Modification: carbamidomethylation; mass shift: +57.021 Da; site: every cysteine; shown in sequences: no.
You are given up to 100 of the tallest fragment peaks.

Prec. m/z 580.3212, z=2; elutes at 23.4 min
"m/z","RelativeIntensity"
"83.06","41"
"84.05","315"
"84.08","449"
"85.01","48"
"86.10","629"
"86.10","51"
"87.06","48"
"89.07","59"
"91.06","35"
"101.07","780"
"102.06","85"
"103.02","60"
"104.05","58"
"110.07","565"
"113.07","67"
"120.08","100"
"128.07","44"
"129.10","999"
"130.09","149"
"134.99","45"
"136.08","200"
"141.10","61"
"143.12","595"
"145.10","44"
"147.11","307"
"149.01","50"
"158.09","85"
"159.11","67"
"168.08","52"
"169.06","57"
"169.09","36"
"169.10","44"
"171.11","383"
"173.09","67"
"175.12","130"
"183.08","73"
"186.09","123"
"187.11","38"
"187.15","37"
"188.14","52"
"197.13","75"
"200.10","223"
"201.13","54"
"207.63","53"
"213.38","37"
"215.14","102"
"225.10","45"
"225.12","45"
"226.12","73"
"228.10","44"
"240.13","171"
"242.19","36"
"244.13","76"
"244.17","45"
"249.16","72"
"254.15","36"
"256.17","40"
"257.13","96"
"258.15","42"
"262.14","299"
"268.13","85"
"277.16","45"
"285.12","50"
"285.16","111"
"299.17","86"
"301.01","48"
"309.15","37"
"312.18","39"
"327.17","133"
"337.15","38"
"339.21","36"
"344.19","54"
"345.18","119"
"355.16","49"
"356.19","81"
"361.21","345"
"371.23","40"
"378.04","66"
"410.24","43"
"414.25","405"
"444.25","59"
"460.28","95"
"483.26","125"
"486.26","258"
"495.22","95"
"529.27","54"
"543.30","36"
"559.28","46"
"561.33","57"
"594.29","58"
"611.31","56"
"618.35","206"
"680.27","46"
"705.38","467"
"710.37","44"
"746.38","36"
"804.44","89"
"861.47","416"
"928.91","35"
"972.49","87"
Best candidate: VAQGVSGTVVDK [secure, 99%]
Mass error: +2.9 ppm
Bond coverage: 10 of 11
Source protein: Inosine-5'-monophosphate dehydrogenase (guaB, Q1PUU5)
Position in protein: 429-440
Peaks accounted for: 84.05 (immonium Q-NH3); 84.08 (immonium K-NH3); 101.07 (immonium Q); 129.10 (y1-H2O); 130.09 (y1-NH3); 143.12 (a2); 147.11 (y1); 171.11 (b2); 240.13 (internal GTV-H2O); 244.13 (y2-H2O); 257.13 (internal AQG); 258.15 (internal GTV); 262.14 (y2); 285.16 (internal QGV); 299.17 (b3); 345.18 (internal VSGT); 356.19 (b4); 361.21 (y3); 460.28 (y4); 486.26 (y10-H2O 2+); 561.33 (y5); 618.35 (y6); 705.38 (y7); 804.44 (y8); 861.47 (y9)

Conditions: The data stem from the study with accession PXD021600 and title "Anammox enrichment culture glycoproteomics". The study's record names Candidatus Kuenenia stuttgartensis and Candidatus Brocadia sapporoensis. Conditions of this sample: material: enrichment culture biomass. Protein cleavage by trypsin. Instrument: Q Exactive; fragmentation: HCD.